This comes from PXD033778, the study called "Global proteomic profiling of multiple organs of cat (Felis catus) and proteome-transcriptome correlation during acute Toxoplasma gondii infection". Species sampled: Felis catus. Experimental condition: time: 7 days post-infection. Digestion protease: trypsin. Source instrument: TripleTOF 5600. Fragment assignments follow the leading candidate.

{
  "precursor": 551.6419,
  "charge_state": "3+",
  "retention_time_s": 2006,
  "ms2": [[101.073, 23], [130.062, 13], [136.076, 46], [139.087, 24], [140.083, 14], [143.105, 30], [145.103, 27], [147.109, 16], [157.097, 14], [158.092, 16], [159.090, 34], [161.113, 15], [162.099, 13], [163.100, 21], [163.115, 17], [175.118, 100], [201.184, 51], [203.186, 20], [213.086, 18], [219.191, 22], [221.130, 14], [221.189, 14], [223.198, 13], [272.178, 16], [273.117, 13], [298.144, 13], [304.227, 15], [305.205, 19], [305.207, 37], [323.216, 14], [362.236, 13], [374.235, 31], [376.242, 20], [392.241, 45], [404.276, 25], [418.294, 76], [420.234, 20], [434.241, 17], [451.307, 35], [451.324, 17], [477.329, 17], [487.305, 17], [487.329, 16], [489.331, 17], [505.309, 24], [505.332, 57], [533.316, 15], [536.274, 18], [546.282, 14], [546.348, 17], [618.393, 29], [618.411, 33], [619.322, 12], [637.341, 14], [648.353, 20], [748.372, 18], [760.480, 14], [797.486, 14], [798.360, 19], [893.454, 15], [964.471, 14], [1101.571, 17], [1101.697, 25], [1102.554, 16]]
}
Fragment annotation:
y1: 175.118
y4: 536.274
y5: 637.341
y7: 893.454
y8: 964.471
b1: 392.241
b2: 505.332
b3: 618.411
b5: 760.480
y1-NH3: 158.092
y2-NH3: 273.117
y5-H2O: 619.322
y6-NH3: 748.372
a2: 477.329
Top hit: (itraq8)-SLLAAQQTFVDR
Probability: 99%
Mods: an iTRAQ 8-plex tag on the N-terminus; Elemental formula: C66[13C]7H121N20[15N]O22; Theoretical neutral mass: 1651.9200 Da; Explained intensity: 26%; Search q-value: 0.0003; Protein: Phosphatidylinositol 3-kinase catalytic subunit type 3 (PIK3C3, A0ABI7XNF5); Residues: 540-551; Order not fixed by the main ion series: F9-D11